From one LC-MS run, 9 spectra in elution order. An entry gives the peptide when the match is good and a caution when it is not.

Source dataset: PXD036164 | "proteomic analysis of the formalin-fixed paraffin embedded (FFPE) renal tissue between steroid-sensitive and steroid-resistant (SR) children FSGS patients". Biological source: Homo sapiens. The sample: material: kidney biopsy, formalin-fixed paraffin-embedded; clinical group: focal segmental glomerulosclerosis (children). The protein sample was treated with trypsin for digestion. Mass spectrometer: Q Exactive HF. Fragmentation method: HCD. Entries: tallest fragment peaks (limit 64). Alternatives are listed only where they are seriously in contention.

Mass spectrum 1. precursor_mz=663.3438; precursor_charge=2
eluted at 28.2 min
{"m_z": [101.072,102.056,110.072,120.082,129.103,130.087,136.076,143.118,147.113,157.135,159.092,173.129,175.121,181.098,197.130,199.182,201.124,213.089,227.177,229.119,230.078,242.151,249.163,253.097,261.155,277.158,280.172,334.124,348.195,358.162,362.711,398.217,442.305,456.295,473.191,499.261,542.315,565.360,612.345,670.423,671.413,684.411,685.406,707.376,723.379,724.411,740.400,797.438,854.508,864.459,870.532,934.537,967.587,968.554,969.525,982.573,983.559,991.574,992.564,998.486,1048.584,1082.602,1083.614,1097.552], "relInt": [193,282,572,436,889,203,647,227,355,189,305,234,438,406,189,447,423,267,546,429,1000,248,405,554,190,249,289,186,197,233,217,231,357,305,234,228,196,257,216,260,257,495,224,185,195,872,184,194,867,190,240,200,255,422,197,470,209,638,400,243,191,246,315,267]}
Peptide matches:
  [+27.9949]-SLEDLQLTHNK (prob. 0.75)
  S[+27.9949]LEDLQLTHNK (prob. 0.05)
The doubt is over which residue is modified.
Protein: Lumican (LUM, P51884)
Marked peaks for the first candidate: 147.113 [y1], 261.155 [y2], 398.217 [y3], 499.261 [y4], 612.345 [y5], 740.400 [y6], 1097.552 [y9], 229.119 [b2], 358.162 [b3], 473.191 [b4], 129.103 [y1-H2O], 130.087 [y1-NH3], 723.379 [y6-NH3], 201.124 [a2], 101.072 [immonium Q], 102.056 [immonium E], 110.072 [immonium H]

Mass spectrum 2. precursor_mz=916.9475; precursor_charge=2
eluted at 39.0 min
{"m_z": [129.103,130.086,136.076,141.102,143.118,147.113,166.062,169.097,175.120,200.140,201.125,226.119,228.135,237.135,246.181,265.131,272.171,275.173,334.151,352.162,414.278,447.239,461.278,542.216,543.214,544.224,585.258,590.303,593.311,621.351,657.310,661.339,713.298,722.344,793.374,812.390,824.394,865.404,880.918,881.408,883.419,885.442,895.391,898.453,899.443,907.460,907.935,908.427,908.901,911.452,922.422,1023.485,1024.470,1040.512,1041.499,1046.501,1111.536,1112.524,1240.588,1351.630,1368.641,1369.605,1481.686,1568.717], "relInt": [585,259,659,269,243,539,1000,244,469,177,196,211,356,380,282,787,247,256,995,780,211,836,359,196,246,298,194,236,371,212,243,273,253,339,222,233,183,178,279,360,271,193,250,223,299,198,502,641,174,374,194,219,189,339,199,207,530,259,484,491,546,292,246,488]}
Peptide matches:
  [+27.9949]-HVSIQEAESYAESVGAK (prob. 0.90)
Mass error: +11.8 ppm
Explained intensity: 61%
Protein: Ras-related protein Rab-21 (RAB21, Q9UL25)
Marked peaks: 147.113 [y1], 275.173 [y3], 461.278 [y5], 590.303 [y6], 661.339 [y7], 911.452 [y9], 1111.536 [y11], 1240.588 [y12], 1368.641 [y13], 1481.686 [y14], 1568.717 [y15], 166.062 [b1], 265.131 [b2], 352.162 [b3], 593.311 [b5], 722.344 [b6], 793.374 [b7], 922.422 [b8], 129.103 [y1-H2O], 130.086 [y1-NH3], 200.140 [y2-H2O], 201.125 [y2-NH3], 334.151 [b3-H2O], 447.239 [b4-H2O], 237.135 [a2], 907.935 [prec-H2O^2+], 908.427 [prec-NH3^2+], 228.135 [internal VGA], 136.076 [immonium Y]

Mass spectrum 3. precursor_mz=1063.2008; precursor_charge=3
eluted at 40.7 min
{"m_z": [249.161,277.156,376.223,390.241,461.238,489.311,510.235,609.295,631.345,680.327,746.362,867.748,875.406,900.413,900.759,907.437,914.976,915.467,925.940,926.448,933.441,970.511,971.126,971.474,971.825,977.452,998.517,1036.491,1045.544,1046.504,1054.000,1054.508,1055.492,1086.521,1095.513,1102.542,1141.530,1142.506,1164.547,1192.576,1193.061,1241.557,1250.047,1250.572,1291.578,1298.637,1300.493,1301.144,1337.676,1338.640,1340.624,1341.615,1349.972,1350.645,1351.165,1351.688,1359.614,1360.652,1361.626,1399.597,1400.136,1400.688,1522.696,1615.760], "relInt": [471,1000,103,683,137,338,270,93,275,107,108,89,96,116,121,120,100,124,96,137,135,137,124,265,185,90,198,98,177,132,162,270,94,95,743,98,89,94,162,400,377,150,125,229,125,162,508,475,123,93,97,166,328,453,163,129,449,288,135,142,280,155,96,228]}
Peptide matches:
  YLIVVTDGHPLEGYK[+14.0157]EPC[+57.0215]GGLEDAVNEAK (prob. 0.25)
  YLIVVTDGHPLEGYKE[+14.0157]PC[+57.0215]GGLEDAVNEAK (prob. 0.10)
The doubt is over which residue is modified.
Marked peaks for the first candidate: 461.238 [y4], 631.345 [y6], 746.362 [y7], 875.406 [y8], 1102.542 [y11], 1359.614 [y13], 680.327 [y13^2+], 925.940 [y17^2+], 1095.513 [y20^2+], 1192.576 [y22^2+], 277.156 [b2], 390.241 [b3], 489.311 [b4], 998.517 [b9], 914.976 [b16^2+], 971.474 [y9-NH3], 1341.615 [y13-H2O], 1086.521 [y20-H2O^2+], 1241.557 [y23-NH3^2+], 1291.578 [y24-H2O^2+], 249.161 [a2], 926.448 [y17^2+ isotope]

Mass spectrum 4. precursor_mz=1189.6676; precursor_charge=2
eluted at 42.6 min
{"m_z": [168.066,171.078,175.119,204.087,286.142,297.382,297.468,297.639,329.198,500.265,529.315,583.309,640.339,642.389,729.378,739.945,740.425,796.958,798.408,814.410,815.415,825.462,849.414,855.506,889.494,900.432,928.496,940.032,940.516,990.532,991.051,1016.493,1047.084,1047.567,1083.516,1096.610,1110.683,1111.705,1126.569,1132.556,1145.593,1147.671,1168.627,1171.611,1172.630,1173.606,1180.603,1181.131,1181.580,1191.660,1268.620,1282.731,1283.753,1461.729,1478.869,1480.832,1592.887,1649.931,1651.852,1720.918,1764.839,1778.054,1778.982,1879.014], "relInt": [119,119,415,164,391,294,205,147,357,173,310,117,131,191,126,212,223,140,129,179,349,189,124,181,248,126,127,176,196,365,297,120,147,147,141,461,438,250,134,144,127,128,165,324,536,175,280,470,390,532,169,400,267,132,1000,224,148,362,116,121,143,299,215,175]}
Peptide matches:
  ADVLTTGAGNPVGDK[+14.0157]LNVITVGPR (prob. 0.85)
Mass error: +10.1 ppm
Explained intensity: 49%
Protein: Catalase (CAT, P04040)
Marked peaks: 175.119 [y1], 329.198 [y3], 529.315 [y5], 642.389 [y6], 855.506 [y8], 1110.683 [y10], 1282.731 [y12], 1478.869 [y14], 739.945 [y14^2+], 1592.887 [y15], 796.958 [y15^2+], 1649.931 [y16], 825.462 [y16^2+], 889.494 [y18^2+], 1879.014 [y19], 940.032 [y19^2+], 990.532 [y20^2+], 1047.084 [y21^2+], 1096.610 [y22^2+], 286.142 [b3], 500.265 [b5], 729.378 [b8], 900.432 [b10], 1268.620 [b14], 583.309 [b6-H2O], 640.339 [b7-H2O], 1181.131 [prec-NH3^2+]

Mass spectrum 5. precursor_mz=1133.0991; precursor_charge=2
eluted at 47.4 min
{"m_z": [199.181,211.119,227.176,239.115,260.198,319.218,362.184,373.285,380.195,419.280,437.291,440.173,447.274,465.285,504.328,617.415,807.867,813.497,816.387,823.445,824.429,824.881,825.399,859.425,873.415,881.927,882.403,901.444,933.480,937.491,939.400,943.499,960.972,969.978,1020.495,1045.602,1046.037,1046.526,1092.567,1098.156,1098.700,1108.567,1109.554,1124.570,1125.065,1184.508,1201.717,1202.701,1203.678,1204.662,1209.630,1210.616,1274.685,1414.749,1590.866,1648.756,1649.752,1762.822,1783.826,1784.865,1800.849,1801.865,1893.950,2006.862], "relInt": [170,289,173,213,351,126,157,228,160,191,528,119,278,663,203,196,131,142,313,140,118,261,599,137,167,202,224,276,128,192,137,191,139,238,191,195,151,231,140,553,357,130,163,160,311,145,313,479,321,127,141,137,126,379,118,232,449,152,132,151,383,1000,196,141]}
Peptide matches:
  IITHPNFNGNTLDND[-18.0106]IMLIK (prob. 0.20)
  IITHPNFNGNTLD[-18.0106]NDIMLIK (prob. 0.20)
The doubt is over which residue is modified.
Marked peaks for the first candidate: 260.198 [y2], 373.285 [y3], 504.328 [y4], 617.415 [y5], 943.499 [y8], 227.176 [b2], 465.285 [b4], 823.445 [b7], 937.491 [b8], 1108.567 [b10], 1209.630 [b11], 1648.756 [b15], 824.881 [b15^2+], 960.972 [y17-NH3^2+], 447.274 [b4-H2O], 816.387 [b15-NH3^2+], 199.181 [a2], 437.291 [a4], 1124.570 [prec-NH3^2+], 1125.065 [prec-NH3^2+ isotope], 1649.752 [b15 isotope]

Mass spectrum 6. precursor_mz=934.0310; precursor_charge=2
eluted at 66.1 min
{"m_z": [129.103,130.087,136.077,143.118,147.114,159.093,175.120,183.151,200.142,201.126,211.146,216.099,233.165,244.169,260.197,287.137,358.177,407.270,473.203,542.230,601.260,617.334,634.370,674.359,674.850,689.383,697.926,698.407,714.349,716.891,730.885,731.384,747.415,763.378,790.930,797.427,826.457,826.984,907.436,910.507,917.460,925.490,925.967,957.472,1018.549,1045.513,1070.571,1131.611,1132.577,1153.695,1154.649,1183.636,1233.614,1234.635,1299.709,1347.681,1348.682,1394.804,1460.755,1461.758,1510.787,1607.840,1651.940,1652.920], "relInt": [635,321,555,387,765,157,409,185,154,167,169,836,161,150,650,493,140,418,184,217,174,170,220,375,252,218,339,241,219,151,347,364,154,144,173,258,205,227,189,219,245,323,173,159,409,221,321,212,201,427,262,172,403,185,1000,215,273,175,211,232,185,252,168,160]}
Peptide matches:
  SQAADQITK[+14.0157]LYNLFLK (prob. 0.85)
Mass error: +12.0 ppm
Explained intensity: 51%
Protein: Succinate--CoA ligase [GDP-forming] subunit beta, mitochondrial (SUCLG2, Q96I99)
Marked peaks: 147.114 [y1], 260.197 [y2], 407.270 [y3], 1153.695 [y9], 697.926 [y11^2+], 1651.940 [y14], 216.099 [b2], 287.137 [b3], 358.177 [b4], 473.203 [b5], 601.260 [b6], 714.349 [b7], 1070.571 [b10], 617.334 [b11^2+], 1347.681 [b12], 674.359 [b12^2+], 1460.755 [b13], 730.885 [b13^2+], 1607.840 [b14], 129.103 [y1-H2O], 130.087 [y1-NH3], 925.490 [prec-NH3^2+], 136.077 [immonium Y], 731.384 [b13^2+ isotope], 1348.682 [b12 isotope], 1461.758 [b13 isotope]

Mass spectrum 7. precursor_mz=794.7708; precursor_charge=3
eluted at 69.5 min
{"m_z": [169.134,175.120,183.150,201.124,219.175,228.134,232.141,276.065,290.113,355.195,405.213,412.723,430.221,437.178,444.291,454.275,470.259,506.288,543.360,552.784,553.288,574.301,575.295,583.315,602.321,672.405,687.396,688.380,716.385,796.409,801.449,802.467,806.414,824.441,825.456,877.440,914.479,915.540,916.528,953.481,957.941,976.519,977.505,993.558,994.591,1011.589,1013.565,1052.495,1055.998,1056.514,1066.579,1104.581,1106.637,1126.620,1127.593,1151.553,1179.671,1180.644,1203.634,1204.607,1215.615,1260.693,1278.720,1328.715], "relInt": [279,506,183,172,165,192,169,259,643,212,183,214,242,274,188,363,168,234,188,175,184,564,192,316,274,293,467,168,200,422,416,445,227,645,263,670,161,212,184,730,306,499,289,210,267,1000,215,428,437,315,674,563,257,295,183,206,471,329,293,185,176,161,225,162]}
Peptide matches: no reliable match

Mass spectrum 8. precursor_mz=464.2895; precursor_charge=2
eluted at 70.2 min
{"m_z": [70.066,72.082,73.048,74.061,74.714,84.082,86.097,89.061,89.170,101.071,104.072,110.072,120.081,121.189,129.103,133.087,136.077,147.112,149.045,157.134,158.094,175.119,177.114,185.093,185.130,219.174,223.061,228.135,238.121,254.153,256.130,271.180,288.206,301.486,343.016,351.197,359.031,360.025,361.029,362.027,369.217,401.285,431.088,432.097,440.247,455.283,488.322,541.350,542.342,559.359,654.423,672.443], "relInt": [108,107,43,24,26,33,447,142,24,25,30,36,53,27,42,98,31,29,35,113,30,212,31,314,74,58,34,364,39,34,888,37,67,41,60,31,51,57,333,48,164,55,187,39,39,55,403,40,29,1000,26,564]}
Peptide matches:
  [+27.9949]-VGALASLIR (prob. 0.90)
Mass error: +10.3 ppm
Explained intensity: 73%
Protein: Carboxypeptidase Q (CPQ, Q9Y646)
Marked peaks: 175.119 [y1], 288.206 [y2], 401.285 [y3], 488.322 [y4], 559.359 [y5], 672.443 [y6], 185.093 [b2], 256.130 [b3], 369.217 [b4], 440.247 [b5], 158.094 [y1-NH3], 271.180 [y2-NH3], 541.350 [y5-H2O], 238.121 [b3-H2O], 228.135 [a3], 455.283 [prec-H2O^2+], 157.134 [internal AL-CO], 185.130 [internal AL], 72.082 [immonium V], 86.097 [immonium L/I]

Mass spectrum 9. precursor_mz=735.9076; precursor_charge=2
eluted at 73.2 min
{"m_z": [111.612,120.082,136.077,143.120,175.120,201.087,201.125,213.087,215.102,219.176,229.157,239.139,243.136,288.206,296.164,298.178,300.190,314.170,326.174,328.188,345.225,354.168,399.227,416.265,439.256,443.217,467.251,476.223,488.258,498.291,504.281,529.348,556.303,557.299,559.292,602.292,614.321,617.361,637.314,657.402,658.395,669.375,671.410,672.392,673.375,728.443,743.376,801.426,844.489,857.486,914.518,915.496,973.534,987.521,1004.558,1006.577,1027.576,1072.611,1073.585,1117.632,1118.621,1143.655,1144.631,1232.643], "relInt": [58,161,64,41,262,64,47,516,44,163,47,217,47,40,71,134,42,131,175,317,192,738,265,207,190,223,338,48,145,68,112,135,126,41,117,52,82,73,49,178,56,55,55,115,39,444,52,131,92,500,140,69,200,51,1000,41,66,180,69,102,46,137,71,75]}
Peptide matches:
  [+27.9949]-LPDIFEAQIAGLR (prob. 0.90)
Mass error: +8.7 ppm
Explained intensity: 58%
Protein: Keratin, type II cytoskeletal 7 (KRT7, P08729)
Marked peaks: 175.120 [y1], 288.206 [y2], 345.225 [y3], 416.265 [y4], 529.348 [y5], 657.402 [y6], 728.443 [y7], 857.486 [y8], 1004.558 [y9], 1117.632 [y10], 1232.643 [y11], 239.139 [b2], 354.168 [b3], 467.251 [b4], 614.321 [b5], 987.521 [y9-NH3], 326.174 [a3], 439.256 [a4], 201.087 [internal EA], 213.087 [internal PD], 120.082 [immonium F]